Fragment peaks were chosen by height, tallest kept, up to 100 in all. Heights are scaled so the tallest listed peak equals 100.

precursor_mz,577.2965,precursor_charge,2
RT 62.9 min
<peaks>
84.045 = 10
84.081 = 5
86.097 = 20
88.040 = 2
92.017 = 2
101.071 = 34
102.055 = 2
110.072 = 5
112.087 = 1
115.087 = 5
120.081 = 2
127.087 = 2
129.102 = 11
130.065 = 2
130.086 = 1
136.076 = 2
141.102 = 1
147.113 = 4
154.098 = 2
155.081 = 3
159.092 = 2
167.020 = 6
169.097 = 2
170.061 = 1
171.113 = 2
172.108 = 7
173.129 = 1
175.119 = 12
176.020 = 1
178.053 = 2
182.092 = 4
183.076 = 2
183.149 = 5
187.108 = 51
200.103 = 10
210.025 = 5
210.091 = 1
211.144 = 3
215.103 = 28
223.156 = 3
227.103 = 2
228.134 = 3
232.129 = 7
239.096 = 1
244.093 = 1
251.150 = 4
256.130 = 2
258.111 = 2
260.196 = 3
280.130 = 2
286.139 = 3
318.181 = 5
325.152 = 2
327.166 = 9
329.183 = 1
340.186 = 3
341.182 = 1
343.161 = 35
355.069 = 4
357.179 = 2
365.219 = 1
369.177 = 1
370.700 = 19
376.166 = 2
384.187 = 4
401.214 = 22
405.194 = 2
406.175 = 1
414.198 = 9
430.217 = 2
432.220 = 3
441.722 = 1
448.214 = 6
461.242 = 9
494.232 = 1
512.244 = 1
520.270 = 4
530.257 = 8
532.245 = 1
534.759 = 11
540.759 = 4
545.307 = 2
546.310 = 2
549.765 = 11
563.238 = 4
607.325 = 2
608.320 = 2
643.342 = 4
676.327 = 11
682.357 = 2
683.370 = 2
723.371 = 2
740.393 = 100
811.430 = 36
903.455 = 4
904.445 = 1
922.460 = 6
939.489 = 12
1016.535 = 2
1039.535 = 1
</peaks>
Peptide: DVQAPIEPER
Conf.: near certain
Modified residues: none
Calculated monoisotopic mass: 1152.5775 Da
Error: +0.8 ppm
Matched intensity: 69%
Bonds covered: 7 of 9
Measured neutral mass: 1152.578 Da
Order not fixed by the main ion series: D1-V2, P8-E9
Identified fragments:
175.119: y1+
401.214: y3+
530.257: y4+
643.342: y5+
740.393: y6+
370.700: y6++
811.430: y7+
939.489: y8+
215.103: b2+
343.161: b3+
414.198: b4+
384.187: y3-NH3+
512.244: y4-H2O+
723.371: y6-NH3+
922.460: y8-NH3+
461.242: y8-H2O++
325.152: b3-H2O+
88.040: a1+
187.108: a2+
141.102: int(AP-CO)
169.097: int(AP)
172.108: int(QA-CO)
183.149: int(PI-CO)
200.103: int(QA)
211.144: int(PI)
227.103: int(EP)
228.134: int(VQ)
340.186: int(PIE)
84.045: immonium E-H2O
86.097: immonium L/I
101.071: immonium Q
102.055: immonium E
112.087: immonium R-NH3
Looks chimeric with: IGDALHIGGGNK (2+, m/z 576.31): y1+ 147.113, b2+ 171.113, b3+ 286.139, b4+ 357.179, y5+ 432.220, y6+ 545.307

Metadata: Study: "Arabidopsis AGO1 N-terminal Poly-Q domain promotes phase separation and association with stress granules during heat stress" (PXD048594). Sample species: Arabidopsis thaliana. Sample conditions: material: seedlings, GFP immunoprecipitate. The sample was digested using trypsin. These spectra were measured on Q Exactive Plus.